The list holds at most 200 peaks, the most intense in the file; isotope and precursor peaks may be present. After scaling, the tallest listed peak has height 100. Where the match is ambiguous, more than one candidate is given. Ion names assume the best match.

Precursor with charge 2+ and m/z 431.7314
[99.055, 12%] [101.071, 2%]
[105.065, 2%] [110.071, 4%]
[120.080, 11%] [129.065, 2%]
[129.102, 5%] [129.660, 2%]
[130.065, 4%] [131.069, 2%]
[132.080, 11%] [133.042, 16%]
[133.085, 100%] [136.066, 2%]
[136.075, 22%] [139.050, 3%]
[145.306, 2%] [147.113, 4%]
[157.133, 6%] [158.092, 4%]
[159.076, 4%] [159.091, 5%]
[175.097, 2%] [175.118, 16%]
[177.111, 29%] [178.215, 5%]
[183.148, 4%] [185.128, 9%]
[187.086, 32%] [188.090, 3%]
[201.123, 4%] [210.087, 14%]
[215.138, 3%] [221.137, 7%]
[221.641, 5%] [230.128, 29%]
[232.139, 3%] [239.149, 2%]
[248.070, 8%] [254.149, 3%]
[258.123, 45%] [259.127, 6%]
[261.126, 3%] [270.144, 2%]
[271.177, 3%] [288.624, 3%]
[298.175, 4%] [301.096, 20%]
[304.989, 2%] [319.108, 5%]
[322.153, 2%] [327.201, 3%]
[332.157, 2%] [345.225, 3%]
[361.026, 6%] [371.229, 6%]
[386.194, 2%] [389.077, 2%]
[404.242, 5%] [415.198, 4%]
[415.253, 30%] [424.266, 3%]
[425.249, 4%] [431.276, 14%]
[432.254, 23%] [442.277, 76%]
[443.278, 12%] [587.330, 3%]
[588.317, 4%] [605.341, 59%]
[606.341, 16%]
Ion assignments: 175.118 y1 +R; 232.139 y2 +G; 345.225 y3 +L; 442.277 y4 +P; 605.341 y5 +Y; 258.123 b2 +AW; 158.092 y1-NH3; 424.266 y4-H2O; 425.249 y4-NH3; 588.317 y5-NH3; 230.128 a2; 136.075 Y immonium; 159.091 W immonium; 259.127 b2 M+1; 443.278 y4 M+1; 606.341 y5 M+1
Best hit: AWYPLGR, probability 99%
Modifications: none
Molecular formula: C42H59N11O9
Bonds covered: 5 of 6
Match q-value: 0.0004
Residues whose order the peaks leave open: A1-W2

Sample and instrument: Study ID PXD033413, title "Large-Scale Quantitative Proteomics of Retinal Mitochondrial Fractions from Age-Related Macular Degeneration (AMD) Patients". Sample origin: Homo sapiens. Experimental condition: material: retinal pigment epithelium, organelle-enriched fraction; clinical group: early AMD (Minnesota Grading System stage 2). Protease for the digest: trypsin. Tandem mass spectra were obtained on Orbitrap Fusion Lumos.